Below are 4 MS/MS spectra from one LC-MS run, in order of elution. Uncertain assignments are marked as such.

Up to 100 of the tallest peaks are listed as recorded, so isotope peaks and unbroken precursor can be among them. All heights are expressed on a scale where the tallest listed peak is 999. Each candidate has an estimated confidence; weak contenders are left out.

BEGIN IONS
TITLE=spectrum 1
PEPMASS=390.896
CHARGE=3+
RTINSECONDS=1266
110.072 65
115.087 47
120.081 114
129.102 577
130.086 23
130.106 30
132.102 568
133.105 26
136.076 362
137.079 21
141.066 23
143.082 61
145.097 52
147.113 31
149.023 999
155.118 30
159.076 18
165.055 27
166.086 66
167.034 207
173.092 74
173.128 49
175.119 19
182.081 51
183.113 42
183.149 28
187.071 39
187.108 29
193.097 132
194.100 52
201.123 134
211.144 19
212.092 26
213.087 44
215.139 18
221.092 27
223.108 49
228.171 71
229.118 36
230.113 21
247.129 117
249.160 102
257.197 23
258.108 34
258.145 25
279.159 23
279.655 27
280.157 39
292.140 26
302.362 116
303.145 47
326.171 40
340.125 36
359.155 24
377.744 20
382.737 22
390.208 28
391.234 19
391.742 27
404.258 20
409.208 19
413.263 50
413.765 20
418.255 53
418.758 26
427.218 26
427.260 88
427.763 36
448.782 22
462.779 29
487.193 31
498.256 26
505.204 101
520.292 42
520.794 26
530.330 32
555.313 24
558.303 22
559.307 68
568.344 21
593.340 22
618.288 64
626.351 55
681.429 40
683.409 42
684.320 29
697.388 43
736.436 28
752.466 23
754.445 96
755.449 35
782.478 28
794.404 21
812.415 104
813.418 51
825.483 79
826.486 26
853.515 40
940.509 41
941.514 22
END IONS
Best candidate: no peptide assigned

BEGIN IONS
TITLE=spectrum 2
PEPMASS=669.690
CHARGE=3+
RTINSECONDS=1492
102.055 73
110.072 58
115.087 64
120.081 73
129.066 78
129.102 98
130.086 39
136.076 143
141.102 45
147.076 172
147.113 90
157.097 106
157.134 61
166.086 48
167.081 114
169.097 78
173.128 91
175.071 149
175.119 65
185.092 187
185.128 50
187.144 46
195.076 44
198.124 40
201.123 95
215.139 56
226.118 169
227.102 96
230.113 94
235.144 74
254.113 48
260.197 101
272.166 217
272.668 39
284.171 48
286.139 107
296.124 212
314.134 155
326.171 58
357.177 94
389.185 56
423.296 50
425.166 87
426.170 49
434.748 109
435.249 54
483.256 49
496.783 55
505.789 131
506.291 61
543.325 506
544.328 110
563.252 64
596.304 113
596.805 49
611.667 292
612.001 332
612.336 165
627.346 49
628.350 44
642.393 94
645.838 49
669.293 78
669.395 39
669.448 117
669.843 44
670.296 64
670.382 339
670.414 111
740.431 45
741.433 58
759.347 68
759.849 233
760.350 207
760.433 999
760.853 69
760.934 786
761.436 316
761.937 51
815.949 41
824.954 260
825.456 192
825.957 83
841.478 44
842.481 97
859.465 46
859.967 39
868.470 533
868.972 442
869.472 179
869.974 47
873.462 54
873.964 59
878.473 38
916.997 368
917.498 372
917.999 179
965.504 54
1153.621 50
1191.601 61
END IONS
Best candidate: SSPSEPLRPSTPEVPAISR (0.99)
Elemental formula: C86H143N25O30
Stretches of unproven order: P6-R8, P9-T11, P12-E13, P15-I17
Fragment assignments:
| m/z | ion |
|---|---|
| 760.43 | y14^2 |
| 760.93 | y14^2 M+1 |
| 868.47 | y16^2 |
| 543.33 | y5 |
| 868.97 | y16^2 M+1 |
| 917.50 | y17^2 M+1 |
| 917.00 | y17^2 |
| 612.00 | y17^3 M+1 |
| 761.44 | y14^2 M+2 |
| 611.67 | y17^3 |
| 824.95 | y15^2 |
| 272.17 | y5^2 |
| 296.12 | internal-PSE-H2O |
| 825.46 | y15^2 M+1 |
| 185.09 | internal-SP |
| 918.00 | y17^2 M+2 |
| 869.47 | y16^2 M+2 |
| 147.08 | a2 |
| 612.34 | y17^3 M+2 |
| 314.13 | internal-PSE |
| 175.07 | b2 |
| 167.08 | internal-SP-H2O |
| 544.33 | y5 M+1 |
| 434.75 | y8^2 |
| 286.14 | internal-PST |
| 157.10 | internal-SP-CO |
| 227.10 | internal-EP |
| 201.12 | internal-IS |
| 642.39 | y6 |
| 173.13 | internal-IS-CO |
| 825.96 | y15^2 M+2 |
| 169.10 | internal-PA |
| 102.06 | imm(E) |
| 175.12 | y1 |
| 157.13 | internal-AI-CO |
| 873.96 | b17^2 M+1 |
| 326.17 | internal-PEV |
| 435.25 | y8^2 M+1 |
| 873.46 | b17^2 |
| 761.94 | y14^2 M+3 |
| 185.13 | internal-AI |
| 1153.62 | y11 |
| 254.11 | b3-H2O |
| 869.97 | y16^2 M+3 |
| 859.47 | y16-H2O^2 |
| 141.10 | internal-PA-CO |
| 815.95 | y15-H2O^2 |
| 859.97 | y16-H2O^2 M+1 |
| 272.67 | y5^2 M+1 |

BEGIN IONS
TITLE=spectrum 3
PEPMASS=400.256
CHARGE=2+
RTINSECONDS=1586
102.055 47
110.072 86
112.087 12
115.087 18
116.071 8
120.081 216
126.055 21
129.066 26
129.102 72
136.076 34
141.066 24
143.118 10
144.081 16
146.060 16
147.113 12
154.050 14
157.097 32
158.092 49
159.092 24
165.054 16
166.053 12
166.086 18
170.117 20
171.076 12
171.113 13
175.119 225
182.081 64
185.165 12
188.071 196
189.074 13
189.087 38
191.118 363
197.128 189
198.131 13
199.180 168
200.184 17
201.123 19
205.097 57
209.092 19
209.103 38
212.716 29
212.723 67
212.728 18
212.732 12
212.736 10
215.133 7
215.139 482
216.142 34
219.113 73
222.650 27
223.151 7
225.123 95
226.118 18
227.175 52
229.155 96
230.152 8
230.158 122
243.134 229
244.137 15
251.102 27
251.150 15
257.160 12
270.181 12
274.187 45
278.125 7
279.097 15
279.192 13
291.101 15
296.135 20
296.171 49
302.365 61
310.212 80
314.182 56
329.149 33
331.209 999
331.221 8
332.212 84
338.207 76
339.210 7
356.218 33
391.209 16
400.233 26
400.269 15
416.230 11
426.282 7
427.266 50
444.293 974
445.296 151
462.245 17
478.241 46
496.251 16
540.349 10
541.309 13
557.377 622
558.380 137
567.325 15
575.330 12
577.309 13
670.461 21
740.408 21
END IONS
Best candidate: ELILGVR (0.60) or ELIIGVR (0.35)
I/L variants: identical fragment masses.
Fragment assignments (top candidate):
| m/z | ion |
|---|---|
| 331.21 | y3 |
| 444.29 | y4 |
| 557.38 | y5 |
| 215.14 | a2 |
| 243.13 | b2 |
| 175.12 | y1 |
| 199.18 | internal-LI-CO |
| 445.30 | y4 M+1 |
| 558.38 | y5 M+1 |
| 225.12 | b2-H2O |
| 332.21 | y3 M+1 |
| 338.21 | b3-H2O |
| 129.10 | internal-GV-CO |
| 314.18 | y3-NH3 |
| 227.18 | internal-LI |
| 427.27 | y4-NH3 |
| 158.09 | y1-NH3 |
| 102.06 | a1 |
| 274.19 | y2 |
| 216.14 | a2 M+1 |
| 356.22 | b3 |
| 157.10 | internal-GV |
| 222.65 | y4^2 |
| 670.46 | y6 |
| 200.18 | internal-LI-CO M+1 |
| 244.14 | b2 M+1 |
| 171.11 | internal-LG |
| 279.19 | y5^2 |
| 257.16 | y2-NH3 |
| 270.18 | internal-LGV |
| 112.09 | imm(R-NH3) |
| 540.35 | y5-NH3 |
| 143.12 | internal-LG-CO |
| 339.21 | b3-H2O M+1 |
| 223.15 | y4^2 M+1 |
| 426.28 | y4-H2O |

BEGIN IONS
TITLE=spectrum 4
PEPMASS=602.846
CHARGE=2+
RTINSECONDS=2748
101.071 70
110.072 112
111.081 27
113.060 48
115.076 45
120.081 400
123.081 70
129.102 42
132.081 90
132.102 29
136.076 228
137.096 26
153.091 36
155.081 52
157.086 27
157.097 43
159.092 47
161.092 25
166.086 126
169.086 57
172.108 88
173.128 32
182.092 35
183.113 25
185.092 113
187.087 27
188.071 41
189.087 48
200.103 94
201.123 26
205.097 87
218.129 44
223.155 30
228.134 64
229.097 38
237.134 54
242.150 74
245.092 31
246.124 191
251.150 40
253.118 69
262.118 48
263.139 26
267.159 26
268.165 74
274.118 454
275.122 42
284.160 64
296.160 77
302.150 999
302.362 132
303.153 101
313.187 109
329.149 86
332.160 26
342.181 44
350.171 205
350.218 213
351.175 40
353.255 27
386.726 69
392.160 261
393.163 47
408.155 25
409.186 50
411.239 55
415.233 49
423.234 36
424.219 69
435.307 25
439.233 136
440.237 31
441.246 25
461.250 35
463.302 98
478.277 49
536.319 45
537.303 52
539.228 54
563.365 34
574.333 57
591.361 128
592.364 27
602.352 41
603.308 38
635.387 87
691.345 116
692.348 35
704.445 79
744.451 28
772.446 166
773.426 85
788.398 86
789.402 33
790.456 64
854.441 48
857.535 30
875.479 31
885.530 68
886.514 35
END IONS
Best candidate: no reliable match

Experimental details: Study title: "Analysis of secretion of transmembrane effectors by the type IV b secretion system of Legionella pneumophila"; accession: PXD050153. Sample origin: Legionella pneumophila. Protease for the digest: trypsin. Mass spectrometer Q Exactive, fragmentation HCD.